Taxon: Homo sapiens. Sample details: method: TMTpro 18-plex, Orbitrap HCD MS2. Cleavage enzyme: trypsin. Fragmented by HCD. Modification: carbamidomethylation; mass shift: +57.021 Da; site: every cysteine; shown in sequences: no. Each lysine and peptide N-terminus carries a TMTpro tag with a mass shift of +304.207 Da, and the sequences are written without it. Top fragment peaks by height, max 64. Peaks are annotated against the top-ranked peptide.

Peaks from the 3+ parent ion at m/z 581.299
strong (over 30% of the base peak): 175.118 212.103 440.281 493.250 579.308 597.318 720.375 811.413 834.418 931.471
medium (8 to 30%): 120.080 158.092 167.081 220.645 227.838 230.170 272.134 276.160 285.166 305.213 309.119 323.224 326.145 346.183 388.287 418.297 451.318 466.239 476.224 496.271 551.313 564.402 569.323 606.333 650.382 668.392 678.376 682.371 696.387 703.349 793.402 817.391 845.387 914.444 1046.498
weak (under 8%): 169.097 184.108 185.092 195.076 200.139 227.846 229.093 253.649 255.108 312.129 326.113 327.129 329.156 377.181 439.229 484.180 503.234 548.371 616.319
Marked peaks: 931.471 y8; 597.318 b2; 493.250 y4; 811.413 b4; 579.308 b2-H2O; 175.118 y1; 720.375 y6; 834.418 y7; 212.103 internal PN; 606.333 y5; 326.145 internal PNN; 346.183 y3; 120.080 imm(F); 793.402 b4-H2O; 914.444 y8-NH3; 678.376 b3-H2O; 466.239 y8(2+); 696.387 b3; 1046.498 y9; 305.213 cleaved tag; 476.224 y4-NH3; 569.323 a2; 668.392 a3; 817.391 y7-NH3; 703.349 y6-NH3; 158.092 y1-NH3; 272.134 y2-NH3; 439.229 internal PNNI; 229.093 internal NN; 329.156 y3-NH3; 327.129 internal DPN; 184.108 internal PN-CO
Peptide candidates:
1) EYVDPNNIFGNR	99%
Mods: only the fixed ones
Formula: C71[13C]7H117N19[15N]2O24
Calculated monoisotopic mass: 1740.8756 Da
Share of listed intensity explained: 72%
Bonds covered: 9 of 11
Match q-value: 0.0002
Source protein: Alkyldihydroxyacetonephosphate synthase, peroxisomal (AGPS, O00116)
Position in protein: 644-655
Precursor neutral mass: 1740.875 Da
Residues the ladder does not order: E1-Y2, G10-N11